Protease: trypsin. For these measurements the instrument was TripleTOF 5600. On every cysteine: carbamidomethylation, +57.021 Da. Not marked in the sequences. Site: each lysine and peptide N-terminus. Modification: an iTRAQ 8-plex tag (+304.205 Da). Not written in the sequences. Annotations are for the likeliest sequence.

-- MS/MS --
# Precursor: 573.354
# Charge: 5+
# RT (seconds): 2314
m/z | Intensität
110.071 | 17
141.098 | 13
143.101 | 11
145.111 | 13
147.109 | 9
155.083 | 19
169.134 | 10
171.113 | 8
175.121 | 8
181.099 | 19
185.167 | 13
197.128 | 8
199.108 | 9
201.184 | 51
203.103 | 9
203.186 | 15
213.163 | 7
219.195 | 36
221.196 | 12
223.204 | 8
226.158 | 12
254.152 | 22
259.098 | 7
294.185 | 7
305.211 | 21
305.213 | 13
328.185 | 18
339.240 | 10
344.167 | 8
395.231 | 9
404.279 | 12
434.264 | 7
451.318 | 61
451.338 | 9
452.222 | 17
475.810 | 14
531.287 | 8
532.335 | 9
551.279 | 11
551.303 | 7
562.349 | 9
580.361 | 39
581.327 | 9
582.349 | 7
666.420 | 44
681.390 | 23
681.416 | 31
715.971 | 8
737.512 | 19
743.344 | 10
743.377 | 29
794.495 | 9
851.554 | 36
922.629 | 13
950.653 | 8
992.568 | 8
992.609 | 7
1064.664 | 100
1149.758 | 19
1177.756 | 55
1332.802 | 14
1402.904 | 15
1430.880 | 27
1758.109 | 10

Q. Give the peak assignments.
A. 451.318 is y1 +K, 226.158 is y1^2, 580.361 is y2 +E, 681.416 is y3 +T, 794.495 is y4 +L, 992.609 is y6 +PT, 737.512 is b1 +K, 851.554 is b2 +N, 475.810 is b3^2 +V, 1064.664 is b4 +N, 1177.756 is b5 +L, 666.420 is b7^2 +PG, 1430.880 is b8 +V, 562.349 is y2-H2O, 922.629 is a3, 1149.758 is a5, 1402.904 is a8, 155.083 is internal PG, 171.113 is internal PT-CO, 181.099 is internal PT-H2O, 199.108 is internal PT, 254.152 is internal PGV, 328.185 is internal IVD, 581.327 is internal PGVIVD, 305.213 is whole tag

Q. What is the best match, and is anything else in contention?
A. KNVNLPGVIVDLPTLTEK
Estimated probability: 0.99
Alternatives: none in contention

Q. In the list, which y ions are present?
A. y1, y2, y3, y4 and y6.

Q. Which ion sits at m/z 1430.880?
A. The annotation at m/z 1430.880 is b8, which stands for the first 8 residues (KNVNLPGV), charge 1+.

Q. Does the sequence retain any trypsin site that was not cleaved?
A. Cleavage was missed after K1, for a total of 1.